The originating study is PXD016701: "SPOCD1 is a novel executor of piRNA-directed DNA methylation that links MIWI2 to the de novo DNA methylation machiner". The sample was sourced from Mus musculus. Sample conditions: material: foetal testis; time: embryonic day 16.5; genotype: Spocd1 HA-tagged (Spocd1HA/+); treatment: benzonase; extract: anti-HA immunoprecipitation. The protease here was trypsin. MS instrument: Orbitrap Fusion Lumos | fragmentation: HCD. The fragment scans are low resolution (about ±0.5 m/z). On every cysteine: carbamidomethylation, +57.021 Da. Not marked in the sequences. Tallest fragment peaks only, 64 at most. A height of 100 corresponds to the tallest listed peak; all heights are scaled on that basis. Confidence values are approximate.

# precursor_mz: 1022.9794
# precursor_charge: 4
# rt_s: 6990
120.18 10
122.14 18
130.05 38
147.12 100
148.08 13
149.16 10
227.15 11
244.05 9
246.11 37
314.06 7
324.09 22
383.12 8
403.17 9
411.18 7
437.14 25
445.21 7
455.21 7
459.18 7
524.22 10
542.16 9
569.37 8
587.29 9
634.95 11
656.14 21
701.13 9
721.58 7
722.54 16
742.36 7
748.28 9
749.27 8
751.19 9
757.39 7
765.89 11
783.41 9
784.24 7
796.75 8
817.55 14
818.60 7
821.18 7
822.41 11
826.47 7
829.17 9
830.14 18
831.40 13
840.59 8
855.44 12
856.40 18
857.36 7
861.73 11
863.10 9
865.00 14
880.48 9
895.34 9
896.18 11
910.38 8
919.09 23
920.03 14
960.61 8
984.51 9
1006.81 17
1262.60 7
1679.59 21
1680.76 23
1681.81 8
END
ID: ADDTFEALRIEPFSSPPELPDVM(ox)KPQDSGGSANEQAVQ - 60%
Precursor neutral mass: 4087.888 Da
Fragment assignments: immonium F at 120.18; y1-NH3 at 130.05; y1 at 147.12; y2 at 246.11; b4 at 403.17; y4 at 445.21; y7-NH3 at 742.36; b14^2+ at 796.75; b15^2+ at 840.59; y10 at 960.61; b15 at 1679.59; b15 iso1 at 1680.76